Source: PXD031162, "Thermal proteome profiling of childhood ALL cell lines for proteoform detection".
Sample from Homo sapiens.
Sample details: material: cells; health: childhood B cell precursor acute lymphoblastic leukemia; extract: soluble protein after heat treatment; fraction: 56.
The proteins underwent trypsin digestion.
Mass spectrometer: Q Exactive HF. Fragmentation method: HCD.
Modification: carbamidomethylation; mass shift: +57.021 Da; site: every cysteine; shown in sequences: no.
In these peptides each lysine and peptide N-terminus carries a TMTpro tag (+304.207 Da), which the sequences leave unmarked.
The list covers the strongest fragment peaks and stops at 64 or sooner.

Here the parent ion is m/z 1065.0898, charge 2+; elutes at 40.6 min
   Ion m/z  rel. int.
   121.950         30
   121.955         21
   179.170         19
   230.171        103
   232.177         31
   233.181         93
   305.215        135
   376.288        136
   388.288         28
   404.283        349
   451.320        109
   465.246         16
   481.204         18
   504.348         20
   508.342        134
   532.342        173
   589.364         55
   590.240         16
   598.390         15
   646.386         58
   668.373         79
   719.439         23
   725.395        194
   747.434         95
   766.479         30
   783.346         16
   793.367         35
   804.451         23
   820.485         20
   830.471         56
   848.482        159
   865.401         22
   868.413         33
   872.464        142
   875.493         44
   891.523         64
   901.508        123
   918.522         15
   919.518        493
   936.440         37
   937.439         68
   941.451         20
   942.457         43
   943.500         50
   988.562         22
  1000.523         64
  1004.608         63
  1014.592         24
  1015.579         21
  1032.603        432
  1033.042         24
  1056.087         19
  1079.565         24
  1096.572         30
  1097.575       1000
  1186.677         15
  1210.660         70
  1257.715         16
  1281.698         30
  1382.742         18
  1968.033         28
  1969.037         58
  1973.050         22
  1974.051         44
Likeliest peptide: VQGGTTAIPGAFGCGK (confidence 99%)
Precursor mass error: +2.6 ppm; Share of listed intensity explained: 82%; Bonds covered: 15 of 15; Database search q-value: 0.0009; Protein match: V-type proton ATPase catalytic subunit A (ATP6V1A, P38606); Location: 241-256; Specificity: one end was not made by the enzyme; Order not shown by the fragments: none
Peak identities: 305.215 = cleaved tag; 376.288 = a1; 404.283 = b1; 451.320 = y1; 504.348 = a2; 508.342 = y2; 532.342 = b2; 589.364 = b3; 590.240 = PGAFGC internal; 646.386 = b4; 668.373 = y3; 719.439 = a5; 725.395 = y4; 747.434 = b5; 820.485 = a6; 830.471 = b6-H2O; 848.482 = b6; 872.464 = y5; 891.523 = a7; 901.508 = b7-H2O; 919.518 = b7; 943.500 = y6; 1000.523 = y7; 1004.608 = a8; 1014.592 = b8-H2O; 1015.579 = b8-NH3; 1032.603 = b8; 1056.087 = precursor-H2O^2; 1097.575 = y8; 1186.677 = b10; 1210.660 = y9; 1257.715 = b11; 1281.698 = y10; 1382.742 = y11